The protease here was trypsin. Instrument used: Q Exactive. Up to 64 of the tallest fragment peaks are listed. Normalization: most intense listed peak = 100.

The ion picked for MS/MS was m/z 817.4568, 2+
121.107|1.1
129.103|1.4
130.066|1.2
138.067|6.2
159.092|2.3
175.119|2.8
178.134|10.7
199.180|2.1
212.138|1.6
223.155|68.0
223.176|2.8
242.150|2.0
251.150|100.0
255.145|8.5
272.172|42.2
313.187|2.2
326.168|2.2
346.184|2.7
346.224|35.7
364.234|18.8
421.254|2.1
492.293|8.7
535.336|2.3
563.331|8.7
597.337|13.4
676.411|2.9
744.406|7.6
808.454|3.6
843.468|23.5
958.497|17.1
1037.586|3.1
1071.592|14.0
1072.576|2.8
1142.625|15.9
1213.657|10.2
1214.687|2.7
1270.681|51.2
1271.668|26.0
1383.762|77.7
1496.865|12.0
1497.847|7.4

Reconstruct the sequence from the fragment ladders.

Neutral mass 1632.899 Da (precursor m/z 817.4568, 2+).

y series, read from the C-terminus, starting from water plus a proton (19.018):
y1 175.119: +156.101 = R
y2 272.172: +97.053 = P
y? 597.337: +325.165 = a gap, left open
y? 744.406: +147.069 = F
y? 843.468: +99.062 = V
y? 958.497: +115.029 = D
y? 1071.592: +113.095 = L/I
y? 1142.625: +71.033 = A
y? 1213.657: +71.032 = A
y? 1270.681: +57.024 = G
y? 1383.762: +113.081 = L/I
y? 1496.865: +113.103 = L/I
Mass difference, last y ion to MH+: 137.04 = H

In the b series, reading runs from the N-terminus and begins at a proton (1.007):
b2 251.150: +250.143 = maybe H + L/I; order not shown
b3 364.234: +113.084 = L/I
b4 421.254: +57.020 = G
b5 492.293: +71.039 = A
b6 563.331: +71.038 = A
b7 676.411: +113.080 = L/I
b? 1037.586: +361.175 = a gap, left open

The steps fix HLLGAALDVF(325.165 Da)PR, where a mass stands for residues that they leave open. Read L as L or I.

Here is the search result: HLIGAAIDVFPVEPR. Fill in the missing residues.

325.165 = PVE (calculated 325.164)
Its calculated mass is 1632.899 Da, and the precursor gives 1632.899.

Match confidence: 99%
Interpreted peaks:
| m/z | ion |
|---|---|
| 175.119 | y1 |
| 223.155 | a2 |
| 242.150 | int(IGA) |
| 251.150 | b2 |
| 255.145 | y2-NH3 |
| 272.172 | y2 |
| 313.187 | int(IGAA) |
| 346.224 | b3-H2O |
| 364.234 | b3 |
| 421.254 | b4 |
| 492.293 | b5 |
| 535.336 | a6 |
| 563.331 | b6 |
| 597.337 | y5 |
| 676.411 | b7 |
| 744.406 | y6 |
| 808.454 | prec-H2O^2 |
| 843.468 | y7 |
| 958.497 | y8 |
| 1037.586 | b10 |
| 1071.592 | y9 |
| 1142.625 | y10 |
| 1213.657 | y11 |
| 1270.681 | y12 |
| 1383.762 | y13 |
| 1496.865 | y14 |